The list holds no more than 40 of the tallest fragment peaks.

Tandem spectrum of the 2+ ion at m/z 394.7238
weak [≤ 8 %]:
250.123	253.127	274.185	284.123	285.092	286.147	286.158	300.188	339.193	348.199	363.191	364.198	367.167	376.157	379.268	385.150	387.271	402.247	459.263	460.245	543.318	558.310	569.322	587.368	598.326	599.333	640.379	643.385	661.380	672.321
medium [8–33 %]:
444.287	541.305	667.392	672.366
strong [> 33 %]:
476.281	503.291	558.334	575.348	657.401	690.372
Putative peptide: MVNGIVR - 0.99
Formula: C33H61N11O9S
Calculated monoisotopic mass: 787.4374 Da
Mass error: -5.6 ppm
Share of listed intensity explained: 42%
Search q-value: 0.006
Taxon: Caulobacter vibrioides
Measured neutral mass: 787.433 Da
Order not fixed by the main ion series: V6-R7
Fragment matches: 274.185 -> y2; 385.150 -> b4-NH3; 387.271 -> y3; 444.287 -> y4; 541.305 -> y5-NH3; 558.334 -> y5; 640.379 -> y6-NH3; 657.401 -> y6

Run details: Organism(s): Caulobacter vibrioides NA1000. Experimental condition: strain: NA1000; medium: PYE. Proteins were subjected to digestion with trypsin. MS used: timsTOF Pro.